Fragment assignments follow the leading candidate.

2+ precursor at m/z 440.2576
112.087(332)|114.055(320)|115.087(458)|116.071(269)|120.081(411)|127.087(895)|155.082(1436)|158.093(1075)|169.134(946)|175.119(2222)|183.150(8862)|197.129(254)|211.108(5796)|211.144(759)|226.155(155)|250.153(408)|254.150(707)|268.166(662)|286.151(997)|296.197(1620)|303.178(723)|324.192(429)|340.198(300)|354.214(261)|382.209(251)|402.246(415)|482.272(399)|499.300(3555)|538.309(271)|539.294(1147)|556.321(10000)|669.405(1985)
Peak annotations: immonium R-NH3 = 112.09 | b1 = 114.06 | int(GP-CO) = 127.09 | int(GP) = 155.08 | y1-NH3 = 158.09 | y1 = 175.12 | int(PL-CO) = 183.15 | b2 = 211.11 | int(PL) = 211.14 | y4++ = 250.15 | int(PLG) = 268.17 | a3 = 296.20 | b3 = 324.19 | int(GPLN) = 382.21 | y3 = 402.25 | y4-NH3 = 482.27 | y4 = 499.30 | y5-NH3 = 539.29 | y5 = 556.32 | y6 = 669.41
ID: [Acetyl]-APLGPLNR
P(correct): 70%

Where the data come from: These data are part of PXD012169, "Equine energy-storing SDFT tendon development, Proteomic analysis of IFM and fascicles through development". The analysed material came from Equus caballus. Conditions of this sample: material: superficial digital flexor tendon fascicles; time: 1-2 years. The digest was prepared with trypsin. Source instrument: Q Exactive.